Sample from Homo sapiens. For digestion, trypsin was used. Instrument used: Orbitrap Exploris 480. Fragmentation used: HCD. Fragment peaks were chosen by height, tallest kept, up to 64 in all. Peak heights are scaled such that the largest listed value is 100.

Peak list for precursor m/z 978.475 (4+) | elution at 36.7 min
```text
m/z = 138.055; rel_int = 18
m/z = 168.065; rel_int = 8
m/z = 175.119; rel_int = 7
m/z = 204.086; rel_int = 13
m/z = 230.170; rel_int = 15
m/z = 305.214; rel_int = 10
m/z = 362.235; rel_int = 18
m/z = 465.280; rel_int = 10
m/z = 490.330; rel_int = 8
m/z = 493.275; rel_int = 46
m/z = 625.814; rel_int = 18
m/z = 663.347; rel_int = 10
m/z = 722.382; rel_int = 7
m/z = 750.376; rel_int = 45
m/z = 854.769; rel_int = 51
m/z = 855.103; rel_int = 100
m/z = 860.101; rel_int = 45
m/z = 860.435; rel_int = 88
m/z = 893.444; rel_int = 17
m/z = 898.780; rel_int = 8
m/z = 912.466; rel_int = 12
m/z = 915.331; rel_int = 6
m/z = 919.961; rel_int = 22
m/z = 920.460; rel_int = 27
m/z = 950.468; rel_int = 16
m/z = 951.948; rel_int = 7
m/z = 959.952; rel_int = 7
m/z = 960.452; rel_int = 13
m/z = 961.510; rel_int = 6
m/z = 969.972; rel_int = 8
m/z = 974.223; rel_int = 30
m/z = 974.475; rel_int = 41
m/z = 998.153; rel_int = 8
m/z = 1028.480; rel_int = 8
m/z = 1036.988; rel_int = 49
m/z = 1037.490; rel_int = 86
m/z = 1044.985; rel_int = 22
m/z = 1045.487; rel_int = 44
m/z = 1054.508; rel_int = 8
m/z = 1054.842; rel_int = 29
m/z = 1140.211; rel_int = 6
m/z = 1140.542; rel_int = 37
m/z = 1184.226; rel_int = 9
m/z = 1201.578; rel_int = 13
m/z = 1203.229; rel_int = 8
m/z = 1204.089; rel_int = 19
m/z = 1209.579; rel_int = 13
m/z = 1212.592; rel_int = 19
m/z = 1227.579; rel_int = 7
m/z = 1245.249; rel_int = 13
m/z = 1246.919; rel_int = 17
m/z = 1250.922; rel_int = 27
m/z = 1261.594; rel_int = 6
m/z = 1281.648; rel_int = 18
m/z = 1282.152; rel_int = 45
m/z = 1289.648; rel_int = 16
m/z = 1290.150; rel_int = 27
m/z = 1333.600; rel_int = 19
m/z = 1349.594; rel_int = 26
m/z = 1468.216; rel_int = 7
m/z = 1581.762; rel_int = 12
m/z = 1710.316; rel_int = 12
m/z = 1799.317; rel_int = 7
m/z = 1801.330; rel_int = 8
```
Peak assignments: 175.12 y1; 950.47 y10; 625.81 y13²⁺; 959.95 y20²⁺; 1036.99 y22²⁺; 1281.65 y24²⁺; 854.77 y24³⁺; 1054.51 y31³⁺; 1140.21 y34³⁺; 362.24 b1; 493.28 b2; 663.35 b4; 750.38 b5; 1349.59 b12; 919.96 b14²⁺; 1028.48 y22-NH3²⁺; 465.28 a2; 722.38 a5; 974.22 parent-NH3⁴⁺; 305.21 intact tag; 855.10 y24³⁺ 13C; 920.46 b14²⁺ 13C; 960.45 y20²⁺ 13C; 974.48 parent-NH3⁴⁺ 13C; 1037.49 y22²⁺ 13C; 1054.84 y31³⁺ 13C; 1282.15 y24²⁺ 13C
Sequence: (+304.21)-GMP(+15.99)GSP(+15.99)GGP(+15.99)GSDGK(+304.21)PGPP(+15.99)GSQGESGRP(+15.99)GP(+15.99)PGPSGPR - very weak, 15%; or (+304.21)-GMP(+15.99)GSP(+15.99)GGP(+15.99)GSDGK(+304.21)PGP(+15.99)PGSQGESGRP(+15.99)GPP(+15.99)GPSGPR - very weak, 15%; or (+304.21)-GMP(+15.99)GSP(+15.99)GGP(+15.99)GSDGK(+304.21)P(+15.99)GPPGSQGESGRP(+15.99)GP(+15.99)PGPSGPR - very weak, 5%
The site of the modification is ambiguous.
Neutral mass: 3909.871 Da